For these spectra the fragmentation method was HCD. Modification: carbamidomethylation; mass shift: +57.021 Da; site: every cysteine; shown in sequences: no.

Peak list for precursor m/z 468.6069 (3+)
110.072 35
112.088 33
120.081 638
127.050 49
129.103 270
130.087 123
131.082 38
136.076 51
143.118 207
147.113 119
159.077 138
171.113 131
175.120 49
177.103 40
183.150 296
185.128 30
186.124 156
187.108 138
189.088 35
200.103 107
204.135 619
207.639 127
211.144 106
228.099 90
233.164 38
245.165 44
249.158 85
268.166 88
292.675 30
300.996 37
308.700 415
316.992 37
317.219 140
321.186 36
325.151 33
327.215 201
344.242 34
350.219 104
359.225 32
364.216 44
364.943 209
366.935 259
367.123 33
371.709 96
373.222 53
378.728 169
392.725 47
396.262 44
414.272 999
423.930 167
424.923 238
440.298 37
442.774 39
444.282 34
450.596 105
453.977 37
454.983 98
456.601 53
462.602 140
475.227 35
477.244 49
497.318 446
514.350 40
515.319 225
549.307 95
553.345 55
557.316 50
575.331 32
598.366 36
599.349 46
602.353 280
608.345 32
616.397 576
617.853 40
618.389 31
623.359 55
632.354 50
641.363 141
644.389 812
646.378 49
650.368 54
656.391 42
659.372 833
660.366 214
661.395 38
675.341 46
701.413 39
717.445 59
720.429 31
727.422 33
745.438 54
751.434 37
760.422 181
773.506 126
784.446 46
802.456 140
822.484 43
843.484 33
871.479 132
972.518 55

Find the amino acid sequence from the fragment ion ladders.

Converting the precursor at m/z 468.6069 (3+) to neutral mass gives 1402.799 Da.

Beginning at water plus a proton (19.018), read the y ions from the C-terminus:
y1 147.113: +128.095 = K
y2 204.135: +57.022 = G
y3 317.219: +113.084 = L/I
y4 414.272: +97.053 = P
y5 515.319: +101.047 = T
y6 602.353: +87.034 = S
y7 659.372: +57.019 = G
y8 760.422: +101.050 = T
Gap from the last y ion to MH+: 643.38 = an open gap

The b ions, taken from the N-terminus, build up from a proton (1.007):
b 327.215: +326.208 = an open gap
b 440.298: +113.083 = L/I
b 497.318: +57.020 = G
b 644.389: +147.071 = F
b 745.438: +101.049 = T
b 802.456: +57.018 = G

So far the sequence reads [326.208 Da]LGFTGSTPLGK, with masses in place of the unread parts. Any L could be I.

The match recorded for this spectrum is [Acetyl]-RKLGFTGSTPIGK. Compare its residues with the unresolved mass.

326.208 = [Acetyl]-RK (calculated 326.207)
Peptide mass: 1402.793 Da (calculated).

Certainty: 0.98
Ions assigned:
112.088,Imm-R-NH3
120.081,Imm-F
129.103,y1-H2O
130.087,y1-NH3
131.082,int TG-CO
143.118,int LG-CO
147.113,y1
159.077,int TG
171.113,int LG
183.150,int PI-CO
186.124,y2-H2O
187.108,y2-NH3
189.088,int ST
204.135,y2
207.639,y4(2+)
211.144,int PI
249.158,y5-H2O(2+)
268.166,int PIG
292.675,y6-H2O(2+)
317.219,y3
321.186,y7-H2O(2+)
327.215,b2
364.216,b6-H2O(2+)
371.709,y8-H2O(2+)
373.222,b6(2+)
392.725,b7-H2O(2+)
396.262,y4-H2O
414.272,y4
440.298,b3
462.602,precursor-H2O(3+)
497.318,b4
515.319,y5
602.353,y6
616.397,a5
641.363,y7-H2O
644.389,b5
659.372,y7
717.445,a6
727.422,b6-H2O
745.438,b6
760.422,y8
784.446,b7-H2O
802.456,b7
871.479,b8-H2O